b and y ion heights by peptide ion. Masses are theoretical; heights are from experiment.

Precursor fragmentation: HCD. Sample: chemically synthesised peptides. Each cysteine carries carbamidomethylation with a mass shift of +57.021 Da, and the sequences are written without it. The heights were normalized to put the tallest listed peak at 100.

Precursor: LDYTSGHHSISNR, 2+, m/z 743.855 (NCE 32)
175.119; 17 y1 | 229.118; 21 b2 | 289.162; 5 y2 | 357.188; 6 y6++ | 376.194; 31 y3
392.182; 9 b3 | 425.718; 19 y7++ | 454.228; 12 y8++ | 489.278; 18 y4 | 493.229; 4 b4
497.744; 32 y9++ | 548.268; 36 y10++ | 576.310; 77 y5 | 629.800; 100 y11++ | 637.283; 4 b6
687.313; 41 y12++ | 713.369; 96 y6 | 774.342; 20 b7 | 850.428; 31 y7 | 907.449; 44 y8
911.401; 12 b8 | 994.481; 58 y9 | 998.433; 7 b9 | 1095.529; 28 y10 | 1111.517; 4 b10
1258.592; 9 y11 | 1312.592; 5 b12 | 1373.619; 4 y12

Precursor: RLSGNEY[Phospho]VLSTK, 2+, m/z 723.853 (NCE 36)
147.113; 74 y1 | 248.160; 80 y2 | 270.192; 20 b2 | 335.193; 90 y3 | 357.224; 11 b3
414.246; 9 b4 | 448.277; 29 y4 | 450.684; 32 b7++ | 500.218; 5 b8++ | 528.289; 22 b5
547.345; 6 y5 | 600.276; 2 b10++ | 657.331; 100 b6 | 790.375; 2 y6 | 900.361; 93 b7
999.430; 98 b8 | 1090.482; 2 y9 | 1112.514; 52 b9 | 1177.514; 5 y10 | 1199.546; 10 b10
1300.593; 5 b11

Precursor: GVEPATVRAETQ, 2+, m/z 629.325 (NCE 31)
147.076; 24 y1 | 157.097; 39 b2 | 248.124; 22 y2 | 286.140; 10 b3 | 486.759; 88 y9++
604.305; 13 y5 | 703.373; 16 y6 | 804.421; 34 y7 | 875.458; 23 y8 | 972.511; 100 y9
1010.527; 5 b10 | 1101.553; 8 y10 | 1111.574; 3 b11

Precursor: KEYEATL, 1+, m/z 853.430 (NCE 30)
233.150; 17 y2 | 258.145; 18 b2 | 421.208; 63 b3 | 550.251; 73 b4 | 596.293; 20 y5
621.288; 100 b5 | 722.336; 56 b6

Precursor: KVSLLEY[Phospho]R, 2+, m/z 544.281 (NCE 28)
175.119; 2 y1 | 228.171; 11 b2 | 315.203; 3 b3 | 418.149; 12 y2 | 428.287; 3 b4
541.371; 2 b5 | 547.191; 11 y3 | 660.275; 23 y4 | 670.413; 3 b6 | 773.359; 14 y5
860.391; 100 y6 | 959.460; 35 y7

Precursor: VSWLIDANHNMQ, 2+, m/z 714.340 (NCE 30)
147.076; 56 y1 | 187.108; 13 b2 | 278.117; 8 y2 | 373.187; 56 b3 | 392.160; 5 y3
471.709; 2 y8++ | 486.271; 30 b4 | 529.219; 24 y4 | 599.355; 5 b5 | 621.290; 3 y10++
643.262; 15 y5 | 714.299; 21 y6 | 829.326; 86 y7 | 942.410; 100 y8 | 1036.521; 2 b9
1055.494; 47 y9 | 1150.564; 7 b10 | 1241.573; 8 y10 | 1281.604; 7 b11 | 1328.605; 8 y11

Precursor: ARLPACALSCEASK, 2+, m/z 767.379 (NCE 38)
147.113; 57 y1 | 228.146; 34 b2 | 234.145; 100 y2 | 305.182; 53 y3 | 341.230; 19 b3
370.697; 53 b7++ | 427.239; 26 b8++ | 434.225; 12 y4 | 470.755; 20 b9++ | 509.319; 17 b5
550.771; 4 b10++ | 594.255; 17 y5 | 597.268; 4 y11++ | 615.292; 5 b11++ | 669.350; 24 b6
681.287; 26 y6 | 740.387; 90 b7 | 794.371; 8 y7 | 853.471; 61 b8 | 865.408; 4 y8
940.503; 46 b9 | 1025.439; 9 y9 | 1096.476; 5 y10 | 1100.534; 25 b10 | 1193.529; 11 y11
1229.577; 73 b11 | 1300.614; 19 b12 | 1306.613; 5 y12 | 1387.646; 11 b13

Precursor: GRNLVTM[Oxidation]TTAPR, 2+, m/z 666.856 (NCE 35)
175.119; 82 y1 | 214.130; 92 b2 | 272.172; 100 y2 | 328.173; 60 b3 | 343.209; 65 y3
441.257; 23 b4 | 444.257; 73 y4 | 540.325; 33 b5 | 545.304; 54 y5 | 641.373; 26 b6
793.387; 99 y7 | 892.456; 69 y8 | 1061.541; 27 b10

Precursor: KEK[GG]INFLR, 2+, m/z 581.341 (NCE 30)
175.119; 36 y1 | 258.145; 6 b2 | 288.203; 8 y2 | 435.271; 11 y3 | 452.772; 8 y6++
500.283; 14 b3 | 517.293; 5 y7++ | 549.314; 40 y4 | 613.367; 9 b4 | 662.398; 46 y5
727.410; 6 b5 | 874.478; 7 b6 | 904.536; 78 y6 | 987.562; 11 b7 | 1033.579; 100 y7